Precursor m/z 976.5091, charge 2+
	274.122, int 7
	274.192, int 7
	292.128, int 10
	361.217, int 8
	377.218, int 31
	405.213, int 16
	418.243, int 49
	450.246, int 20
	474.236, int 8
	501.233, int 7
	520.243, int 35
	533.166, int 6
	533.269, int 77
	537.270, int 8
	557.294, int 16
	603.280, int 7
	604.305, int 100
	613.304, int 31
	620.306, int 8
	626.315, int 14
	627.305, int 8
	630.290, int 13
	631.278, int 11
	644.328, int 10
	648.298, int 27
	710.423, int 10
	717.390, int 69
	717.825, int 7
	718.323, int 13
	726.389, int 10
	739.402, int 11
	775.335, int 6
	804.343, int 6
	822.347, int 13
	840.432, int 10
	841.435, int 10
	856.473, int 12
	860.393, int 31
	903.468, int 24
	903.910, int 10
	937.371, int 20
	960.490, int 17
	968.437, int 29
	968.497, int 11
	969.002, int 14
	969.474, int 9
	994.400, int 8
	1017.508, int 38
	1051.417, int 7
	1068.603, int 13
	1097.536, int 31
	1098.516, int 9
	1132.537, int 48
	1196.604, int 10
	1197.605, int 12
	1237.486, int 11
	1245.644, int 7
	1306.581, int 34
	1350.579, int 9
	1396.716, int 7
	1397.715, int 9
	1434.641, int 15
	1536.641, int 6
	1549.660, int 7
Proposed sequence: EGAAGAGVAQ(deam)AGPLVDGELLR (prob. 0.40) or EGAAGAGVAQAGPLVDGELLR with an M+1 precursor (prob. 0.05) or something unlisted (prob. 0.55)
A deamidated peptide is hard to tell from a heavier isotope of the unmodified one.
Precursor neutral mass: 1951.004 Da
Peak annotations (best match):
613.304 b8+
739.402 y15-H2O++
903.468 y20-NH3++
1068.603 y10+

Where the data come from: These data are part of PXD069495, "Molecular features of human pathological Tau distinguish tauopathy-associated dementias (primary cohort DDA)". The origin of the sample is Homo sapiens. Conditions of this sample: material: cerebral cortex; clinical group: Alzheimer disease; extract: sarkosyl-insoluble fraction. Proteins were subjected to digestion with trypsin. Source instrument: timsTOF Pro.